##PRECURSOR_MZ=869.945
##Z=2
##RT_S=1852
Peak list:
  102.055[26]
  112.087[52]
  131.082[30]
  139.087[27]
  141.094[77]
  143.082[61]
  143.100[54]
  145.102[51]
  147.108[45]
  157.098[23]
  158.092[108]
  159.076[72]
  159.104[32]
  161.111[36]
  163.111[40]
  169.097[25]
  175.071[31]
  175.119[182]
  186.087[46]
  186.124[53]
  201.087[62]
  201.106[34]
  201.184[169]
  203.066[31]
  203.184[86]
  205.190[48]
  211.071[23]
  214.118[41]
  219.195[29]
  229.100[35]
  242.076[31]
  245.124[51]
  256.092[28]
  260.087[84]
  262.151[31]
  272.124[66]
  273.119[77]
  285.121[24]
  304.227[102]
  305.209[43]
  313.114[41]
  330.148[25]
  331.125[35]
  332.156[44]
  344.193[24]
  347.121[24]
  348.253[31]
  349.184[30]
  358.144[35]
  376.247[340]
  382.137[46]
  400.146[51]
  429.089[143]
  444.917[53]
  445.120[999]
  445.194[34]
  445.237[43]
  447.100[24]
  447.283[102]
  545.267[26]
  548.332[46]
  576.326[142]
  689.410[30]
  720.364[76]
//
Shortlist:
#1 [iTRAQ8plex]-AAEIASGDSANVSSR, probability 0.99
PTMs: an iTRAQ 8-plex tag on the N-terminus | Chemical formula: C63[13C]7H119N22[15N]O28 | Explained intensity: 35% | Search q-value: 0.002 | Measured neutral mass: 1737.875 Da
Assignments: 175.119 y1 | 262.151 y2 | 349.184 y3 | 720.364 y7 | 376.247 b1 | 447.283 b2 | 576.326 b3 | 689.410 b4 | 158.092 y1-NH3 | 245.124 y2-NH3 | 332.156 y3-NH3 | 545.267 y5-NH3 | 348.253 a1 | 548.332 a3 | 242.076 int SGD-H2O | 260.087 int SGD | 273.119 int SAN | 331.125 int ASGD | 347.121 int SGDS | 102.055 imm(E) | 112.087 imm(R-NH3) | 305.209 tag ion

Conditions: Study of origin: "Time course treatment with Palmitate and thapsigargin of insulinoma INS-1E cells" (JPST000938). Organism: Rattus rattus. The sample: material: INS-1E insulinoma cells; strain: INS-1E. The peptides result from digestion with trypsin. Run on LTQ Orbitrap Velos, fragmented with HCD.